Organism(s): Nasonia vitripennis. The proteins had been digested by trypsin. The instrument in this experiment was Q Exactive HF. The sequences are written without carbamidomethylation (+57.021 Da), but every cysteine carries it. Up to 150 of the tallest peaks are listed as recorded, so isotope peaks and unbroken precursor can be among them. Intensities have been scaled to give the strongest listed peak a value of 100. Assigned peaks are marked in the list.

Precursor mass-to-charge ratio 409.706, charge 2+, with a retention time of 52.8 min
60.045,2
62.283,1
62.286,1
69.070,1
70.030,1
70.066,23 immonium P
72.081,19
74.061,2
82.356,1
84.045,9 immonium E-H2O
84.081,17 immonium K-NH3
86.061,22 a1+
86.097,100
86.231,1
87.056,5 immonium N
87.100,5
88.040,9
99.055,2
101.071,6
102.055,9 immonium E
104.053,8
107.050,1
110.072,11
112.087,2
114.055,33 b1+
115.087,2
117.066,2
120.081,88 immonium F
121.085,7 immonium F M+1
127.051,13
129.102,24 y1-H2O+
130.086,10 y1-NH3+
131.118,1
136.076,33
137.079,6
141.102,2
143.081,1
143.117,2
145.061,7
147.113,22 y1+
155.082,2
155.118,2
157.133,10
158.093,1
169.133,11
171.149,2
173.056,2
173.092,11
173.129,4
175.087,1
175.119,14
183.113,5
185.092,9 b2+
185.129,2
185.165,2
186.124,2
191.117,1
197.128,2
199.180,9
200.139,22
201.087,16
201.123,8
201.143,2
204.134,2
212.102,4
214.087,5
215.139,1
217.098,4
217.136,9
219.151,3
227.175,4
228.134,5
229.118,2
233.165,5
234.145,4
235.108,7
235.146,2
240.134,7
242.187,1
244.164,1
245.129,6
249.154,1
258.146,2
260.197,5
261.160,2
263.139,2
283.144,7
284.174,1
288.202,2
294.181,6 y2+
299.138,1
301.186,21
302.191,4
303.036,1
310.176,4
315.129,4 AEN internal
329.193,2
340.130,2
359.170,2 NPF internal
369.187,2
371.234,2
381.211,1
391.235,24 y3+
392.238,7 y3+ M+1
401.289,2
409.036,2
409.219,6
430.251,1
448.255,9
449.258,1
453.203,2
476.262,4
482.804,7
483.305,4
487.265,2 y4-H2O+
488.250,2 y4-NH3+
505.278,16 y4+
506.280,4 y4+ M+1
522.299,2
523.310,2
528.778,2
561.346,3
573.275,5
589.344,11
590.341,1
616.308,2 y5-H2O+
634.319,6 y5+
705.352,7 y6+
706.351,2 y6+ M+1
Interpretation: (ac)-AAENPFK
Est. probability: 0.99
Modifications: acetylation on the N-terminus | Monoisotopic mass: 817.3970 Da